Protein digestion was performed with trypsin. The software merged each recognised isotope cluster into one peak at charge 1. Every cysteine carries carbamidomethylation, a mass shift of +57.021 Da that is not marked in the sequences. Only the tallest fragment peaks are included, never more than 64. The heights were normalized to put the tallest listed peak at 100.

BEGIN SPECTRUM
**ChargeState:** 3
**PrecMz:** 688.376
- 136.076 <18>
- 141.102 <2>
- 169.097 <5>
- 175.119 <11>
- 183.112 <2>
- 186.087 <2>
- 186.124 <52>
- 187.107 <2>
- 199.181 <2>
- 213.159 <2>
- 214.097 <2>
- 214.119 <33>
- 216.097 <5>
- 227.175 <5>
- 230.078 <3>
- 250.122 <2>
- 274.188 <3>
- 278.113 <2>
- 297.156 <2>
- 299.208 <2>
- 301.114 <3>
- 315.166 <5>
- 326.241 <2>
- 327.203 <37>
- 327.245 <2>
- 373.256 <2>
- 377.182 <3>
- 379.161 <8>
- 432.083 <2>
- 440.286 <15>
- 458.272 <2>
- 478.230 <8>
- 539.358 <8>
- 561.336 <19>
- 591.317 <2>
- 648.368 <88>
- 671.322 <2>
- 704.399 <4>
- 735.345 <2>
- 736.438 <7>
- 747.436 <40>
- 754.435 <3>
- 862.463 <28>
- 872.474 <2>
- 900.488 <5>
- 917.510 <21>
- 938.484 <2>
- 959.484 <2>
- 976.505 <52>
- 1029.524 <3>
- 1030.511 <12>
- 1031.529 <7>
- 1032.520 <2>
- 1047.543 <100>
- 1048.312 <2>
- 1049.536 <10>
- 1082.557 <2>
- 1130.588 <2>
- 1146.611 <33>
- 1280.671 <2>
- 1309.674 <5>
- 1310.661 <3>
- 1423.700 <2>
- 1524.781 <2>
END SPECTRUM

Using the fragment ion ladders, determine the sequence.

Charge 3+ and m/z 688.376 put the neutral mass of the precursor at 2062.106 Da.

y series (read from the C-terminus; start 19.018, water plus a proton):
y1 175.119: +156.101 = R
y2 274.188: +99.069 = V
y3 373.256: +99.068 = V
y5 561.336: +188.080 = a gap consistent with G + M, or S + T
y6 648.368: +87.032 = S
y7 747.436: +99.068 = V
y8 862.463: +115.027 = D
y9 976.505: +114.042 = N
y10 1047.543: +71.038 = A
y11 1146.611: +99.068 = V
y12 1309.674: +163.063 = Y
MH+ - last y ion: 753.44 = a gap, left open

Here is the b series, read from the N-terminus and starting from a proton (1.007):
b2 214.119: +213.112 = a gap consistent with G + R, or N + V
b3 327.203: +113.084 = L/I
b4 440.286: +113.083 = L/I
b5 539.358: +99.072 = V
b? 917.510: +378.152 = a gap, left open

Joining the ladders at b 539.358 and y 1309.674: 215.09 = a gap consistent with N + T, or Q + S

The steps fix <gap 213.112>LLV<gap 215.09>YVANDVS<gap 188.080>VVR, where a mass stands for residues that they leave open. L = Leu or Ile.

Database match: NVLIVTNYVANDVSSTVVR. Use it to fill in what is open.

NV weighs 213.111, for the gap of 213.112.
TN weighs 215.091, for the gap of 215.09.
ST weighs 188.080, for the gap of 188.080.
Calculated mass 2062.106 Da; observed 2062.106 Da.

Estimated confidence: 99%
Matched peaks: 175.119 = y1 +R; 274.188 = y2 +V; 373.256 = y3 +V; 561.336 = y5 +ST; 648.368 = y6 +S; 747.436 = y7 +V; 862.463 = y8 +D; 976.505 = y9 +N; 1047.543 = y10 +A; 1146.611 = y11 +V; 1309.674 = y12 +Y; 214.119 = b2 +NV; 327.203 = b3 +L; 440.286 = b4 +I; 539.358 = b5 +V; 917.510 = b8 +TNY; 959.484 = y9-NH3; 1029.524 = y10-H2O; 1030.511 = y10-NH3; 736.438 = b7-H2O; 900.488 = b8-NH3; 186.124 = a2; 299.208 = a3; 169.097 = internal-VS-H2O; 186.087 = internal-AN; 187.107 = internal-VS; 199.181 = internal-LI-CO; 213.159 = internal-VL; 216.097 = internal-TN; 227.175 = internal-LI; 230.078 = internal-ND; 278.113 = internal-NY; 297.156 = internal-VTN-H2O; 301.114 = internal-AND; 315.166 = internal-VTN; 326.241 = internal-VLI; 377.182 = internal-NYV; 379.161 = internal-TNY; 478.230 = internal-VTNY; 136.076 = immonium Y